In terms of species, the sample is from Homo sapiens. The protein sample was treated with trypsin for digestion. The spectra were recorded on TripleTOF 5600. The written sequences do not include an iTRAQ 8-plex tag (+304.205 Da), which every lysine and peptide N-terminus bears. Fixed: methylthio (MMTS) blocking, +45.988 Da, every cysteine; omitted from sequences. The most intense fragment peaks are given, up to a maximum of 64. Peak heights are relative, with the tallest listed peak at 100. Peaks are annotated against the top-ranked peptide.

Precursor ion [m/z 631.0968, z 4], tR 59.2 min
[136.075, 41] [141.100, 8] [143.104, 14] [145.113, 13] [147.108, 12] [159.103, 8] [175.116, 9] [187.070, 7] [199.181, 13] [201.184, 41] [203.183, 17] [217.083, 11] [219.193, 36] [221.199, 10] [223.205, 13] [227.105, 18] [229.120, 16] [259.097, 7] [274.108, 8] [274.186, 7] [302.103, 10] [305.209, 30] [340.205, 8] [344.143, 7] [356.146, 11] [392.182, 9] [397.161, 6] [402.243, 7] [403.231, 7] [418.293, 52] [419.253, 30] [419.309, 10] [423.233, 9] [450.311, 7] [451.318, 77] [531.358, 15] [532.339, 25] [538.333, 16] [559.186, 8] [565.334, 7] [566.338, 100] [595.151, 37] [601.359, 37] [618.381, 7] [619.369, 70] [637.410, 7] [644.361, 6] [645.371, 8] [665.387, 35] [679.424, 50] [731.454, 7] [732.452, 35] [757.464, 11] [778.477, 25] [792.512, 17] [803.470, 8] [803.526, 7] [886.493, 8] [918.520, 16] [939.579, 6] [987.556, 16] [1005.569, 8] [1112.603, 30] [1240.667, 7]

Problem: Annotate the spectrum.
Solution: 566.338 -> y2, 451.318 -> y1, 619.369 -> b4, 418.293 -> b1, 679.424 -> y3, 136.075 -> immonium Y, 601.359 -> b4-H2O, 732.452 -> b5, 305.209 -> tag ion, 532.339 -> b3, 792.512 -> y4, 918.520 -> b7, 229.120 -> internal LD, 987.556 -> b8-H2O, 392.182 -> internal YLD, 1240.667 -> y8, 187.070 -> internal AD, 939.579 -> y5

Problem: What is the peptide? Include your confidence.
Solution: LGGSLADSYLDEGFLLDK
Probability: 99%

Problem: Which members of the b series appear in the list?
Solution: b1, b3, b4, b5 and b7.

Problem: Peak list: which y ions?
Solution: y1, y2, y3, y4, y5 and y8.